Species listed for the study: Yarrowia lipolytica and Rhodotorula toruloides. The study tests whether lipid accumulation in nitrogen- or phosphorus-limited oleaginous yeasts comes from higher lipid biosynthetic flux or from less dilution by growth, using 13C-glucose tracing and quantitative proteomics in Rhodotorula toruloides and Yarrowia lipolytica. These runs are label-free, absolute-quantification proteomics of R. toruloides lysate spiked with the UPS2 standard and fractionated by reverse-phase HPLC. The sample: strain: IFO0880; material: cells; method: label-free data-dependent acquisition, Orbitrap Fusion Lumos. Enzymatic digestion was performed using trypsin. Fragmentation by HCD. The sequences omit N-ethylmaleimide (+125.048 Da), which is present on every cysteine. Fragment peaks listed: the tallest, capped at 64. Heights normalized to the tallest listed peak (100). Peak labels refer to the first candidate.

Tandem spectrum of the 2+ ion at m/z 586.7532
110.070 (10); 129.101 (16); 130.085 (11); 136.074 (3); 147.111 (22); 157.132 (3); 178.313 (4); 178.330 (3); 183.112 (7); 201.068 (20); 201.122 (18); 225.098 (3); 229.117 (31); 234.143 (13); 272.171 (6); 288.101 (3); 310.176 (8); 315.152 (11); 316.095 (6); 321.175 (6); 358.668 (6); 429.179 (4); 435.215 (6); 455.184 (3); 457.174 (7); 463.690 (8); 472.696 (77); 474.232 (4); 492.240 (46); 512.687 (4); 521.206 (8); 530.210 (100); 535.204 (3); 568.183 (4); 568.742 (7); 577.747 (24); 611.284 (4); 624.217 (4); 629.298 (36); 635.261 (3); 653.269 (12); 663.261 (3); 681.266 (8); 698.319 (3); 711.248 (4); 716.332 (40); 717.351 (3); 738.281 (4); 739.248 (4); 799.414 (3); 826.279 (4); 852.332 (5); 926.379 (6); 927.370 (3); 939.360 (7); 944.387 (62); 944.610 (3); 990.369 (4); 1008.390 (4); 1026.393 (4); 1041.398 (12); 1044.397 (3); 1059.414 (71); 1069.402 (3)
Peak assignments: 147.111 y1 +K, 234.143 y2 +S, 321.175 y3 +S, 435.215 y4 +N, 492.240 y5 +G, 629.298 y6 +H, 315.152 y6²⁺, 716.332 y7 +S, 358.668 y7²⁺, 944.387 y8 +C, 472.696 y8²⁺, 1059.414 y9 +D, 530.210 y9²⁺, 229.117 b2 +ID, 457.174 b3 +C, 681.266 b5 +SH, 738.281 b6 +G, 852.332 b7 +N, 939.360 b8 +S, 1026.393 b9 +S, 129.101 y1-H2O, 130.085 y1-NH3, 474.232 y5-H2O, 611.284 y6-H2O, 698.319 y7-H2O, 926.379 y8-H2O, 927.370 y8-NH3, 463.690 y8-H2O²⁺, 1041.398 y9-H2O, 521.206 y9-H2O²⁺, 663.261 b5-H2O, 1008.390 b9-H2O, 201.122 a2, 429.179 a3, 653.269 a5, 577.747 parent-H2O²⁺, 225.098 internal SH, 288.101 internal CS-CO, 316.095 internal CS, 568.183 internal DCSH, 110.070 H immonium
Best candidate: IDCSHGNSSK - confident
Mods: only the fixed ones
Molecular formula: C46H73N15O19S
Monoisotopic mass: 1171.4928 Da
Explained intensity: 87%
Measured neutral mass: 1171.492 Da
Order not shown by the fragments: none